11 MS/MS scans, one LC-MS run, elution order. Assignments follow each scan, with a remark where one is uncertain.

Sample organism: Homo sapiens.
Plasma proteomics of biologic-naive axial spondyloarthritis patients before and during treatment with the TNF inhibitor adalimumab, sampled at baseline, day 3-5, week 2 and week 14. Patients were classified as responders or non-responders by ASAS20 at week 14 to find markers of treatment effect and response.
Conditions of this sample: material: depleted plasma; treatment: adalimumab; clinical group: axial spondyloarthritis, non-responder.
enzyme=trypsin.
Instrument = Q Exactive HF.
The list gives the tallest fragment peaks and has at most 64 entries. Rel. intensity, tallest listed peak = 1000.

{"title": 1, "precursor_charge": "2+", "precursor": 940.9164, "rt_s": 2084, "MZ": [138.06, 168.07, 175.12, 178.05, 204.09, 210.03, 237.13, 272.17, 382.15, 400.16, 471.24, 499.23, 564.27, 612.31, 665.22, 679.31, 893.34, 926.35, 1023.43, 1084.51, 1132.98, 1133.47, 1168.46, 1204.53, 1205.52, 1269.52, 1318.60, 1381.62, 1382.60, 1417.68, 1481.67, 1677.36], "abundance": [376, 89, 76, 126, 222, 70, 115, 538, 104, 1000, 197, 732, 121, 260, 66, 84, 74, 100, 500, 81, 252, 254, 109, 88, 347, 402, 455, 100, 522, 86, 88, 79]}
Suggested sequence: FDHVITNM(ox)NNN(deam)YEPR
Estimated confidence: fair
Other possibilities: FDHVITNM(ox)N(deam)NNYEPR (speculative); FDHVITNM(ox)NN(deam)NYEPR (speculative); FDHVITN(deam)M(ox)NNNYEPR (speculative)
The fragments leave the site open.
Species: Homo sapiens
Observed mass: 1879.818 Da
Ion assignments for the leading candidate:
| m/z | ion |
|---|---|
| 175.12 | y1 |
| 272.17 | y2 |
| 564.27 | y4 |
| 1168.46 | y9 |
| 1269.52 | y10 |
| 1382.60 | y11 |
| 1481.67 | y12 |
| 400.16 | b3 |
| 499.23 | b4 |
| 612.31 | b5 |
| 1205.52 | y10-CH4SO |
| 1318.60 | y11-CH4SO |
| 382.15 | b3-H2O |
| 237.13 | internal-HV |

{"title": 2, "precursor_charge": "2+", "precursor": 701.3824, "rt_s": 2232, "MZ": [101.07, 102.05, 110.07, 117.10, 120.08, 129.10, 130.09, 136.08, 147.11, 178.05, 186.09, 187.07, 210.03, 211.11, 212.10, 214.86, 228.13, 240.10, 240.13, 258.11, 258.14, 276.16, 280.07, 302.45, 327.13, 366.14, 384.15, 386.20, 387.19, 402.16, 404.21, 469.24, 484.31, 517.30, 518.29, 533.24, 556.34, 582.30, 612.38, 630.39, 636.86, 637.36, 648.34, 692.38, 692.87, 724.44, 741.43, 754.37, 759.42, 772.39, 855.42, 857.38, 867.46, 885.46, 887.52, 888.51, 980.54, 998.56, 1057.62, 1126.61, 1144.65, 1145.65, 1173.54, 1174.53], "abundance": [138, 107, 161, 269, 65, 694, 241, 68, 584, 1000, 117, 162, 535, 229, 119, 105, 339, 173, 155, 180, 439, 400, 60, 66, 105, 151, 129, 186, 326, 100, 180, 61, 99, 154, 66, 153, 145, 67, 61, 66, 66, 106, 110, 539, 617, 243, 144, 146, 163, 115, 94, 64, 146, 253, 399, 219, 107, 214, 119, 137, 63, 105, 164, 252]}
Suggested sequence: Q(deam)GASGIKEIIQEK
Estimated confidence: firm
Precursor error: -0.6 ppm
Matched intensity: 58%
Species: Homo sapiens
Observed mass: 1400.750 Da
Ion assignments:
| m/z | ion |
|---|---|
| 147.11 | y1 |
| 276.16 | y2 |
| 404.21 | y3 |
| 517.30 | y4 |
| 630.39 | y5 |
| 759.42 | y6 |
| 887.52 | y7 |
| 1057.62 | y9 |
| 1144.65 | y10 |
| 636.86 | y12^2+ |
| 187.07 | b2 |
| 258.11 | b3 |
| 402.16 | b5 |
| 772.39 | b8 |
| 885.46 | b9 |
| 998.56 | b10 |
| 1126.61 | b11 |
| 129.10 | y1-H2O |
| 130.09 | y1-NH3 |
| 258.14 | y2-H2O |
| 386.20 | y3-H2O |
| 387.19 | y3-NH3 |
| 612.38 | y5-H2O |
| 240.10 | b3-H2O |
| 327.13 | b4-H2O |
| 384.15 | b5-H2O |
| 754.37 | b8-H2O |
| 867.46 | b9-H2O |
| 980.54 | b10-H2O |
| 102.05 | a1 |
| 692.38 | p-H2O^2+ |
| 692.87 | p-NH3^2+ |
| 484.31 | internal-IKEI |
| 101.07 | Imm-Q |

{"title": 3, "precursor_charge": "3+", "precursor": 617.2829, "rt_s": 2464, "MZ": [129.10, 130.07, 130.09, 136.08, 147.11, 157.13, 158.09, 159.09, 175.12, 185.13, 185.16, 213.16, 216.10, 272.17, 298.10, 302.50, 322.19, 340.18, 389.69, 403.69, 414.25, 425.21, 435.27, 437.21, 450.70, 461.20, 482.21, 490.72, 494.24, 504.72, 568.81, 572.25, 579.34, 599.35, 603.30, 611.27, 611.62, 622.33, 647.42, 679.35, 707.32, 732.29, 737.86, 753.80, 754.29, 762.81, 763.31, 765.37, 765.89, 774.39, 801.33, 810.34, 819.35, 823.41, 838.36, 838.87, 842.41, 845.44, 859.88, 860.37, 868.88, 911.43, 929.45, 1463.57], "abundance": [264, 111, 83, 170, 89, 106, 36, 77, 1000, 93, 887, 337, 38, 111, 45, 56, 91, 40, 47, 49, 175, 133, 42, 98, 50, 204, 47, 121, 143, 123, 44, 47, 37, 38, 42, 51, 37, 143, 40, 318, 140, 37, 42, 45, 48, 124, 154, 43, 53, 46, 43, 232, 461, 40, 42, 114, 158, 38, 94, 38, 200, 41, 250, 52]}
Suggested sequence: IVLGQEQDSYGGKFDR, carrying a calcium ion in place of two protons (+37.947 Da) at an undetermined site
Estimated confidence: good
Species: Homo sapiens
Observed mass: 1848.827 Da
Ion assignments:
| m/z | ion |
|---|---|
| 175.12 | y1 |
| 437.21 | y3 |
| 622.33 | y5 |
| 679.35 | y6 |
| 340.18 | y6^2+ |
| 842.41 | y7 |
| 929.45 | y8 |
| 762.81 | y13^2+ |
| 819.35 | y14^2+ |
| 868.88 | y15^2+ |
| 213.16 | b2 |
| 707.32 | b13^2+ |
| 838.36 | b15^2+ |
| 158.09 | y1-NH3 |
| 911.43 | y8-H2O |
| 753.80 | y13-H2O^2+ |
| 754.29 | y13-NH3^2+ |
| 810.34 | y14-H2O^2+ |
| 859.88 | y15-H2O^2+ |
| 860.37 | y15-NH3^2+ |
| 185.16 | a2 |
| 136.08 | Imm-Y |
| 763.31 | y13^2+ 13C |

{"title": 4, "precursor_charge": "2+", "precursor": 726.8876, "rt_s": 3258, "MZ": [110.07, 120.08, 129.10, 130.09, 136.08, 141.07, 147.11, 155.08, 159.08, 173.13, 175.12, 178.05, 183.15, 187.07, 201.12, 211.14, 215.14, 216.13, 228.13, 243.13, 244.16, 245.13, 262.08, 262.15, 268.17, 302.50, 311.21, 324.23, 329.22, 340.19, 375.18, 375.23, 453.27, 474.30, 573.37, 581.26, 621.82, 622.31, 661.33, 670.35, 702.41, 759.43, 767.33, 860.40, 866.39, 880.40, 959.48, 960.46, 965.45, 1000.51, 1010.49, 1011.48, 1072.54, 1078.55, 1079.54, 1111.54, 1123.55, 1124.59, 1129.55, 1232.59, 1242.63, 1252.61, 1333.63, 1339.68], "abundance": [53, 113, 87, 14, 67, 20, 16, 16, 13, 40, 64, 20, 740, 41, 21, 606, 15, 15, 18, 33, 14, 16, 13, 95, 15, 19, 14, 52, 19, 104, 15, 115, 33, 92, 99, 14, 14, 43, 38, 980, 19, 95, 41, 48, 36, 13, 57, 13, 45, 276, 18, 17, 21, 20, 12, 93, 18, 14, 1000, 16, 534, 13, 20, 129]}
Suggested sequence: IPIED(-h2o)GSGEVVLSR
Estimated confidence: tentative
Other possibilities: IPIEDGS(-h2o)GEVVLSR (speculative)
The fragments leave the site open.
Species: Homo sapiens
Observed mass: 1451.761 Da
Ion assignments for the leading candidate:
| m/z | ion |
|---|---|
| 175.12 | y1 |
| 262.15 | y2 |
| 375.23 | y3 |
| 474.30 | y4 |
| 573.37 | y5 |
| 702.41 | y6 |
| 759.43 | y7 |
| 1000.51 | y10 |
| 1129.55 | y11 |
| 1242.63 | y12 |
| 621.82 | y12^2+ |
| 1339.68 | y13 |
| 670.35 | y13^2+ |
| 211.14 | b2 |
| 324.23 | b3 |
| 453.27 | b4 |
| 880.40 | b9 |
| 1078.55 | b11 |
| 245.13 | y2-NH3 |
| 1111.54 | y11-H2O |
| 661.33 | y13-H2O^2+ |
| 183.15 | a2 |
| 159.08 | internal-GE-CO |
| 173.13 | internal-LS-CO |
| 187.07 | internal-GE |
| 201.12 | internal-LS |
| 215.14 | internal-IE-CO |
| 243.13 | internal-IE |
| 340.19 | internal-PIE |
| 581.26 | internal-PIED(-h2o)GS |

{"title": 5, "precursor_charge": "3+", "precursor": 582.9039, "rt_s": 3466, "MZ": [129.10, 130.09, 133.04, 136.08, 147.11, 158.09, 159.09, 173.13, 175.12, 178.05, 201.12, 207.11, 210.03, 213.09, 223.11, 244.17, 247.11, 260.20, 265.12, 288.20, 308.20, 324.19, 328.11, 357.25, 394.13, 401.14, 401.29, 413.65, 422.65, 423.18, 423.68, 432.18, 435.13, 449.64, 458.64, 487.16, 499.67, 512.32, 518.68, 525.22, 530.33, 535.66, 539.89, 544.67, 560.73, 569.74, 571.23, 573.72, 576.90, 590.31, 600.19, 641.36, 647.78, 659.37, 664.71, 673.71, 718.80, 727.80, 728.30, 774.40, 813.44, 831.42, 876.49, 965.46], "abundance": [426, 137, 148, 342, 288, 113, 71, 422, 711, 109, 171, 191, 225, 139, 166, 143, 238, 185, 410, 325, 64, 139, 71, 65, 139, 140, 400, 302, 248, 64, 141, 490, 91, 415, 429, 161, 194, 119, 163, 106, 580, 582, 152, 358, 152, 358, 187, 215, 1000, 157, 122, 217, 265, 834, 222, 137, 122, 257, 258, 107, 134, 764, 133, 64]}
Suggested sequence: EYC(cam)GVPGDGDEELLR and a calcium ion in place of two protons (+37.947 Da), position not fixed by the fragments
Estimated confidence: good
Species: Homo sapiens
Observed mass: 1745.690 Da
Ion assignments:
| m/z | ion |
|---|---|
| 175.12 | y1 |
| 288.20 | y2 |
| 401.29 | y3 |
| 530.33 | y4 |
| 659.37 | y5 |
| 774.40 | y6 |
| 831.42 | y7 |
| 569.74 | y10^2+ |
| 647.78 | y12^2+ |
| 727.80 | y13^2+ |
| 539.89 | y14^3+ |
| 158.09 | y1-NH3 |
| 512.32 | y4-H2O |
| 641.36 | y5-H2O |
| 718.80 | y13-H2O^2+ |
| 435.13 | b3-H2O |
| 265.12 | a2 |
| 576.90 | p-H2O^3+ |
| 133.04 | Imm-C(cam) |
| 136.08 | Imm-Y |
| 728.30 | y13^2+ 13C |

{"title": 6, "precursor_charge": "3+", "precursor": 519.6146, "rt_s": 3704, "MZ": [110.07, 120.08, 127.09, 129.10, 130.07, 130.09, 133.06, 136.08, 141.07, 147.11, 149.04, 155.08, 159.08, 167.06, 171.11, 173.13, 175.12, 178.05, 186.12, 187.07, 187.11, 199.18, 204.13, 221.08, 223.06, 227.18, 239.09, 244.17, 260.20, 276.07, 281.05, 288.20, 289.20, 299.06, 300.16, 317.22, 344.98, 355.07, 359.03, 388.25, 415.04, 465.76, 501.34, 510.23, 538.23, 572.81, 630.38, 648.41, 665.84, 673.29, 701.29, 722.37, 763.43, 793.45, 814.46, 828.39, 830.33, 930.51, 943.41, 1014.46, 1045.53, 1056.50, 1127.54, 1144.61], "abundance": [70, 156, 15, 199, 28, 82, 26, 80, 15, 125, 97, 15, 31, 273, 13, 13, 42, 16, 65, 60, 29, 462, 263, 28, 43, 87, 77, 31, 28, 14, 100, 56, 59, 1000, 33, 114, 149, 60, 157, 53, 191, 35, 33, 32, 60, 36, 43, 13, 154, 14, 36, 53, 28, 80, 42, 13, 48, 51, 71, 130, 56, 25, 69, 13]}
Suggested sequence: LLGEVDHYQ(deam)LALGK
Estimated confidence: firm
Precursor error: -1.7 ppm
Matched intensity: 40%
Species: Homo sapiens
Observed mass: 1555.822 Da
Ion assignments:
| m/z | ion |
|---|---|
| 147.11 | y1 |
| 204.13 | y2 |
| 317.22 | y3 |
| 388.25 | y4 |
| 501.34 | y5 |
| 630.38 | y6 |
| 793.45 | y7 |
| 930.51 | y8 |
| 465.76 | y8^2+ |
| 1045.53 | y9 |
| 1144.61 | y10 |
| 572.81 | y10^2+ |
| 665.84 | y12^2+ |
| 722.37 | y13^2+ |
| 227.18 | b2 |
| 1056.50 | b9 |
| 129.10 | y1-H2O |
| 130.09 | y1-NH3 |
| 186.12 | y2-H2O |
| 187.11 | y2-NH3 |
| 199.18 | a2 |
| 300.16 | internal-LGE |
| 110.07 | Imm-H |
| 136.08 | Imm-Y |

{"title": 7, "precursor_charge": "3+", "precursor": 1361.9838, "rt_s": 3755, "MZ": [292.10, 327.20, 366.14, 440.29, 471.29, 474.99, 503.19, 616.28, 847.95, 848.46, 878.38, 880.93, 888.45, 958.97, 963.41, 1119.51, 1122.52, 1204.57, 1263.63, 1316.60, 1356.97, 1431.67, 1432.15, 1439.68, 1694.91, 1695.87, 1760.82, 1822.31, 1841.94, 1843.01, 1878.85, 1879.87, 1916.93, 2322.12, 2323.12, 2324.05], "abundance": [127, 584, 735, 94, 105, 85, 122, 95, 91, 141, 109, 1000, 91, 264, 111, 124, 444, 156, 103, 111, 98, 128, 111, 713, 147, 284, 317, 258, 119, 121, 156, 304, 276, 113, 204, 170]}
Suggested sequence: NLVINC(cam)EVFDPQEHENIN(deam)GVPPHLGHPFHWGGHER picked at isotope +1
Estimated confidence: tentative
Other possibilities: NLVINC(cam)EVFDPQEHENINGVPPHLGHPFHWGGHER picked at isotope +2 (speculative); NLVIN(deam)C(cam)EVFDPQEHENINGVPPHLGHPFHWGGHER picked at isotope +1 (speculative)
The 1 Da shift has two readings: isotope or deamidation.
Observed mass: 4082.930 Da (M+1 peak)
Ion assignments for the leading candidate:
| m/z | ion |
|---|---|
| 1122.52 | y9 |
| 1316.60 | y11 |
| 880.93 | y15^2+ |
| 1916.93 | y17 |
| 958.97 | y17^2+ |
| 1822.31 | y31^2+ |
| 1878.85 | y32^2+ |
| 327.20 | b3 |
| 440.29 | b4 |
| 1204.57 | b10 |
| 1431.67 | y25-NH3^2+ |
| 503.19 | internal-NC(cam)EV |

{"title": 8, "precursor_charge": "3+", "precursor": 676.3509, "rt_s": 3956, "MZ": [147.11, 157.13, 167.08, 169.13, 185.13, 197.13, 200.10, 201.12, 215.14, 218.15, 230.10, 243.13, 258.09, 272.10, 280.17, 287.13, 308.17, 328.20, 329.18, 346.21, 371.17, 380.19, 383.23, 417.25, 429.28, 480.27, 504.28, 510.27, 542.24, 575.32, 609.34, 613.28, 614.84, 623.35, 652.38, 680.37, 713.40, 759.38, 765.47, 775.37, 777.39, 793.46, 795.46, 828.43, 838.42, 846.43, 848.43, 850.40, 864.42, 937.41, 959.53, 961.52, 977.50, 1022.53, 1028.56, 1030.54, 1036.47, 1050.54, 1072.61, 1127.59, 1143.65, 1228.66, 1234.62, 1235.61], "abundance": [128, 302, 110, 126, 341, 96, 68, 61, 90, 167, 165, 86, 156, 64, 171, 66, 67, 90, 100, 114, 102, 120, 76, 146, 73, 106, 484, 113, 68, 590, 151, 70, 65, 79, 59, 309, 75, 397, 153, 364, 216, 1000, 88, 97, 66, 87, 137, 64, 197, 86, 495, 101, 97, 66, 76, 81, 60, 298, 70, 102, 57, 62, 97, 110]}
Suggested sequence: LAVTTHGLPC(cam)LAW(diox)ASAQAK
Estimated confidence: good
Precursor error: +0.1 ppm
Matched intensity: 57%
Species: Homo sapiens
Observed mass: 2026.031 Da
Ion assignments:
| m/z | ion |
|---|---|
| 147.11 | y1 |
| 218.15 | y2 |
| 346.21 | y3 |
| 417.25 | y4 |
| 504.28 | y5 |
| 575.32 | y6 |
| 864.42 | y8 |
| 977.50 | y9 |
| 185.13 | b2 |
| 623.35 | b6 |
| 680.37 | b7 |
| 793.46 | b8 |
| 1050.54 | b10 |
| 201.12 | y2-NH3 |
| 328.20 | y3-H2O |
| 329.18 | y3-NH3 |
| 775.37 | y7-H2O |
| 157.13 | a2 |
| 652.38 | a7 |
| 765.47 | a8 |
| 200.10 | internal-AQ |
| 230.10 | internal-PC(cam)-CO |
| 258.09 | internal-PC(cam) |
| 287.13 | internal-SAQ |
| 308.17 | internal-HGL |
| 371.17 | internal-LPC(cam) |

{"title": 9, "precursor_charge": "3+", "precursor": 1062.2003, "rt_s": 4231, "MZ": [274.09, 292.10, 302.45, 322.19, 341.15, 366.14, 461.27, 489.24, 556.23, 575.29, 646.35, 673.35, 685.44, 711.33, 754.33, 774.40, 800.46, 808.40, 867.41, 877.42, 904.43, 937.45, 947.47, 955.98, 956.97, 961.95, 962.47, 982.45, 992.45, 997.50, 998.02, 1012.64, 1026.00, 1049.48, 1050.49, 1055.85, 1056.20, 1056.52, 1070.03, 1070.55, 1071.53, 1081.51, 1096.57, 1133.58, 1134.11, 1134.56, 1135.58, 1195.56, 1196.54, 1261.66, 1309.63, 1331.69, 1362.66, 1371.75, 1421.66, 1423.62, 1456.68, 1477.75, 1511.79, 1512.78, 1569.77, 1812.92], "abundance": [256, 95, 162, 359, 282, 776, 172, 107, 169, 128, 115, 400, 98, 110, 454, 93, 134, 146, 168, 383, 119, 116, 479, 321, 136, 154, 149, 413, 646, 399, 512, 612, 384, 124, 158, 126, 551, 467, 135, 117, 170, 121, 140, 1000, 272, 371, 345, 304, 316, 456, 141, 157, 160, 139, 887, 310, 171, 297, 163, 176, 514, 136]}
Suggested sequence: RMPITYDN(deam)GFLFIHTDKPVYTPDQSVK picked at isotope +1
Estimated confidence: good
Matched intensity: 38%
Species: Homo sapiens
Observed mass: 3183.579 Da (M+1 peak)
Ion assignments:
| m/z | ion |
|---|---|
| 461.27 | y4 |
| 673.35 | y6 |
| 774.40 | y7 |
| 937.45 | y8 |
| 1133.58 | y10 |
| 1261.66 | y11 |
| 1477.75 | y13 |
| 1096.57 | y19^2+ |
| 877.42 | b7 |
| 992.45 | b8 |
| 1049.48 | b9 |
| 1196.54 | b10 |
| 1309.63 | b11 |
| 1456.68 | b12 |
| 1569.77 | b13 |
| 904.43 | b15^2+ |
| 961.95 | b16^2+ |
| 1026.00 | b17^2+ |
| 1055.85 | p-H2O^3+ |
| 1056.20 | p-NH3^3+ |
| 341.15 | internal-PDQ |

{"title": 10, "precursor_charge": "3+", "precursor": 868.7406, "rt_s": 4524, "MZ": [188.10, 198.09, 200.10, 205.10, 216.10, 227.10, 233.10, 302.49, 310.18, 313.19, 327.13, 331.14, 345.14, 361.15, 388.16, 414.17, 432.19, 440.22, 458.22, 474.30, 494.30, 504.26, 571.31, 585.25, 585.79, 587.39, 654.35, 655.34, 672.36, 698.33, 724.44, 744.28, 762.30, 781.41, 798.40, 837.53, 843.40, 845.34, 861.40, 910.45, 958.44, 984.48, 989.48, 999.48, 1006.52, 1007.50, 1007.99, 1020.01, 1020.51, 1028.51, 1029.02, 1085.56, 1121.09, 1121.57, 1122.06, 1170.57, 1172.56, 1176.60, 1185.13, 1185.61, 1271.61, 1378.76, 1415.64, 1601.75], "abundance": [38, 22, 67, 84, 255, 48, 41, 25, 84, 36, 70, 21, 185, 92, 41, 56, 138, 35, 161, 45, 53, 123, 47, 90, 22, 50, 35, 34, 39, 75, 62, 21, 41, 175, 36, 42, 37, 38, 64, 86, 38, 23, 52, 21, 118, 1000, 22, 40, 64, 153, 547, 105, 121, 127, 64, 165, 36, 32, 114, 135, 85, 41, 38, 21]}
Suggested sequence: NTEILTGSWSDQTYPEGTQ(deam)AIYK picked at isotope +1
Estimated confidence: good
Matched intensity: 54%
Species: Homo sapiens
Observed mass: 2603.200 Da (M+1 peak)
Ion assignments:
| m/z | ion |
|---|---|
| 310.18 | y2 |
| 494.30 | y4 |
| 781.41 | y7 |
| 910.45 | y8 |
| 1007.50 | y9 |
| 504.26 | y9^2+ |
| 1170.57 | y10 |
| 585.79 | y10^2+ |
| 1271.61 | y11 |
| 216.10 | b2 |
| 345.14 | b3 |
| 458.22 | b4 |
| 571.31 | b5 |
| 672.36 | b6 |
| 198.09 | b2-H2O |
| 327.13 | b3-H2O |
| 440.22 | b4-H2O |
| 654.35 | b6-H2O |
| 655.34 | b6-NH3 |
| 798.40 | b8-H2O |
| 984.48 | b9-H2O |
| 1415.64 | b13-H2O |
| 188.10 | a2 |
| 227.10 | internal-PE |
| 331.14 | internal-GSW |
| 361.15 | internal-SWS |
| 432.19 | internal-TGSW |
| 585.25 | internal-PEGTQ(deam)A |

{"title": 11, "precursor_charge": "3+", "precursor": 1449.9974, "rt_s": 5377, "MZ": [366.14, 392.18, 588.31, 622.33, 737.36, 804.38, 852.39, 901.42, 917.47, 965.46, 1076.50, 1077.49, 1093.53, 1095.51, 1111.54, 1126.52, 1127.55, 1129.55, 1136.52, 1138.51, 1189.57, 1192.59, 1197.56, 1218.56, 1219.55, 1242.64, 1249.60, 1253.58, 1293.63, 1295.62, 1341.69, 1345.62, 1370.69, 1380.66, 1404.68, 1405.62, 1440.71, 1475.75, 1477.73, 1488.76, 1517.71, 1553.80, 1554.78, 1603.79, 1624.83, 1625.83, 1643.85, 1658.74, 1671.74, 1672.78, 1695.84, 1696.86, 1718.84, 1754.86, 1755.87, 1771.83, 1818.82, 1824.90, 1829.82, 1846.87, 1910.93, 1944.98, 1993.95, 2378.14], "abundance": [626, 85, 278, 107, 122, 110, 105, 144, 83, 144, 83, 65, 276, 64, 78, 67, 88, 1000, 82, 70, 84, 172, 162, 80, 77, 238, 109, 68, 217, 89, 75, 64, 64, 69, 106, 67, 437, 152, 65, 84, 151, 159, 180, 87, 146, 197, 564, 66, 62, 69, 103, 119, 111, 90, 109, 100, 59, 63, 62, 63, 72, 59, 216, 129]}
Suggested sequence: NGNLQYDLHYWLGNEC(cam)SQDESGAAAIFTVQLDDYLNGR picked at isotope +1
Estimated confidence: speculative
Other possibilities: NGNLQYDLHYWLGN(deam)EC(cam)SQDESGAAAIFTVQLDDYLNGR (speculative); N(deam)GNLQYDLHYWLGNEC(cam)SQDESGAAAIFTVQLDDYLNGR (speculative); NGNLQYDLHYWLGNEC(cam)SQ(deam)DESGAAAIFTVQLDDYLNGR (speculative)
Observed mass: 4346.970 Da (M+1 peak)
Ion assignments for the leading candidate:
| m/z | ion |
|---|---|
| 622.33 | y5 |
| 737.36 | y6 |
| 852.39 | y7 |
| 965.46 | y8 |
| 1093.53 | y9 |
| 1192.59 | y10 |
| 1293.63 | y11 |
| 1440.71 | y12 |
| 1553.80 | y13 |
| 1624.83 | y14 |
| 1695.84 | y15 |
| 1910.93 | y18 |
| 1771.83 | y31^2+ |
| 1218.56 | b10 |
| 1517.71 | b12 |
| 1076.50 | y9-NH3 |
| 901.42 | b8-NH3 |
| 1671.74 | b14-NH3 |
| 392.18 | internal-YDL |
| 1625.83 | y14 13C |